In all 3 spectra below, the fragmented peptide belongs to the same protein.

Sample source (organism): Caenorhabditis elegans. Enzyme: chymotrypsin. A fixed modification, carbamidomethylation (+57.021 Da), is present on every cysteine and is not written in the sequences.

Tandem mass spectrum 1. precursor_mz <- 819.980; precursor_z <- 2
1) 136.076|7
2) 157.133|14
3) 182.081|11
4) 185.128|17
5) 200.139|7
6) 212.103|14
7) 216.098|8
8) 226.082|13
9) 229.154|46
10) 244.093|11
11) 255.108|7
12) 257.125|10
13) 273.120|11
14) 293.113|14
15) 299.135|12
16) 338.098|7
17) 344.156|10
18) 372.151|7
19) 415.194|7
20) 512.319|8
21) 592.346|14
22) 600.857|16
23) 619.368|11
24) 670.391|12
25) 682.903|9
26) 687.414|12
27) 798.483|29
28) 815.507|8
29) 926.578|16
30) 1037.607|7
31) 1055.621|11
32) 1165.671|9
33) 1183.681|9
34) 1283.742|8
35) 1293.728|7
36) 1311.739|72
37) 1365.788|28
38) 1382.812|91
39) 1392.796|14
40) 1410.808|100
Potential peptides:
1) RLIESAKKEGAQVPL 99%
Fragment ions: {"200.139": "internal AK", "229.154": "y2", "257.125": "internal GAQ", "512.319": "b4", "592.346": "b11 2+", "670.391": "b6", "798.483": "b7", "926.578": "b8", "1037.607": "b9-H2O", "1055.621": "b9", "1165.671": "b11-H2O", "1183.681": "b11", "1283.742": "a12", "1293.728": "b12-H2O", "1311.739": "b12", "1382.812": "a13", "1392.796": "b13-H2O", "1410.808": "b13"}

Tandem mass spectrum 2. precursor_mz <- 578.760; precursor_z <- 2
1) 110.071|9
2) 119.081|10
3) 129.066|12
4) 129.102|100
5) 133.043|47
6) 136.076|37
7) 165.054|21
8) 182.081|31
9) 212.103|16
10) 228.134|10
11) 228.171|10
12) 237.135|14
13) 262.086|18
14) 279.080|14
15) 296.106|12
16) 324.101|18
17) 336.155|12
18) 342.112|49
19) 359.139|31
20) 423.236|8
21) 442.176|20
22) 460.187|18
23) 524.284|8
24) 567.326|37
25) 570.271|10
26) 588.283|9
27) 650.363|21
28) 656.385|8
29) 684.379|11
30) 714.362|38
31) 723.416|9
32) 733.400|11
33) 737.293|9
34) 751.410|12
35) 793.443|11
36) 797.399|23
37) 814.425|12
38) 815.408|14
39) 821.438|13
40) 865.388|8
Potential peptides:
1) AGVKPNM(+15.99)TCY 99%
Fragment ions: {"129.066": "b2", "133.043": "immonium C(cam)", "136.076": "immonium Y", "182.081": "y1", "228.134": "b3", "324.101": "y2-H2O", "342.112": "y2", "359.139": "internal PNM(+15.99)", "460.187": "internal PNM(+15.99)T", "567.326": "b6", "650.363": "b7-CH4SO", "714.362": "b7", "737.293": "y6-CH4SO", "751.410": "b8-CH4SO", "797.399": "b8-H2O", "815.408": "b8", "865.388": "y7-CH4SO"}

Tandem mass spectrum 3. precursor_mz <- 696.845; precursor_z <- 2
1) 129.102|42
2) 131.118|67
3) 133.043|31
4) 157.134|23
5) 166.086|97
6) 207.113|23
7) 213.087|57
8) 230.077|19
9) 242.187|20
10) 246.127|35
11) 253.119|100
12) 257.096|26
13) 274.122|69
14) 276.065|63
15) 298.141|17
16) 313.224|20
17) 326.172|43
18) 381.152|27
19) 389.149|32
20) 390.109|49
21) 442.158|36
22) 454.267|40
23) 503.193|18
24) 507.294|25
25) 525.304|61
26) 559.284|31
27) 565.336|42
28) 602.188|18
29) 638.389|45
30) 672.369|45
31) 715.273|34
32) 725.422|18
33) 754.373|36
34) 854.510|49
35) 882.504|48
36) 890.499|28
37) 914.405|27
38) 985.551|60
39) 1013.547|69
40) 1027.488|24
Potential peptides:
1) ICDNPDIKAISF 99%
Fragment ions: {"133.043": "immonium C(cam)", "166.086": "y1", "246.127": "a2", "253.119": "y2", "274.122": "b2", "313.224": "internal IKA", "326.172": "internal PDI", "389.149": "b3", "390.109": "internal CDN", "442.158": "internal DNPD", "454.267": "internal PDIK", "503.193": "b4", "525.304": "internal PDIKA", "565.336": "y5", "638.389": "internal PDIKAI", "715.273": "b6", "890.499": "y8", "1027.488": "b9"}

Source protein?
Probable methylmalonate-semialdehyde/malonate-semialdehyde dehydrogenase [acylating], mitochondrial (alh-8, P52713).

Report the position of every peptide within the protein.
ICDNPDIKAISF (238-249), RLIESAKKEGAQVPL (359-373), AGVKPNMTCY (395-404).

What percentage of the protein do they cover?
In residues: 37 of 523, or 7%.